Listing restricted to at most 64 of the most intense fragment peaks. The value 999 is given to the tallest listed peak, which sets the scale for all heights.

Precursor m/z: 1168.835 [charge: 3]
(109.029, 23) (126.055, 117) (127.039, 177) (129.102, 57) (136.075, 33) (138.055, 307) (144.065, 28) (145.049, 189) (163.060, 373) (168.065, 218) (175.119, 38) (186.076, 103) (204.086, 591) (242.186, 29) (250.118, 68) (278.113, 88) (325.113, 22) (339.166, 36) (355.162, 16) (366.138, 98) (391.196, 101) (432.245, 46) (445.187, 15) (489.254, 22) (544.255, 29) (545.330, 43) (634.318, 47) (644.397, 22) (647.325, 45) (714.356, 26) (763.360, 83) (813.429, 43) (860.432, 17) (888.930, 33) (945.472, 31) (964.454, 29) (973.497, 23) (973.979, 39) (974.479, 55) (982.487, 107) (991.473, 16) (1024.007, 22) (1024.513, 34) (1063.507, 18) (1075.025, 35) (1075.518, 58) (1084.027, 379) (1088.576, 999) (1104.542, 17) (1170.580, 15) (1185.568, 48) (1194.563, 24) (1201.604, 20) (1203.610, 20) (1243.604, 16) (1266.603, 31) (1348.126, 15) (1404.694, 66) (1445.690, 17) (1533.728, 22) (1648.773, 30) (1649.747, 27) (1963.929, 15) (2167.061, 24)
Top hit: NYLKDEPIMVN(HexNAc2Hex7)GTWQR 0.90
Modified residues: an N-glycan of composition HexNAc2Hex7 on N11
Formula: C145H230N26O71S
Theoretical neutral mass: 3503.4907 Da
Share of listed intensity explained: 48%
Bond coverage: 11 of 15
Taxon: Drosophila melanogaster
Assigned peaks:
204.086,HexNAc
1084.027,Y1++
138.055,HexNAc fragment
168.065,HexNAc-2H2O
982.487,Y0++
186.076,HexNAc-H2O
391.196,b(3)
366.138,HexHexNAc
278.113,b(2)
763.360,b(6)
250.118,a(2)
1185.568,Y2++
634.318,b(5)
647.325,y(5)
175.119,y(1)
136.075,immonium Y
1266.603,Y3++
242.186,LK internal
544.255,b(9)-NH3++
144.065,HexNAc fragment
2167.061,Y1
973.497,b(8)
489.254,y(3)
1201.604,y(10)
1203.610,b(10)
1104.542,b(9)
1445.690,y(12)
991.473,y(8)

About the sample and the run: The sample material stems from Drosophila melanogaster. Proteolysis: trypsin. MS2 spectra: HCD, acquired on Q Exactive.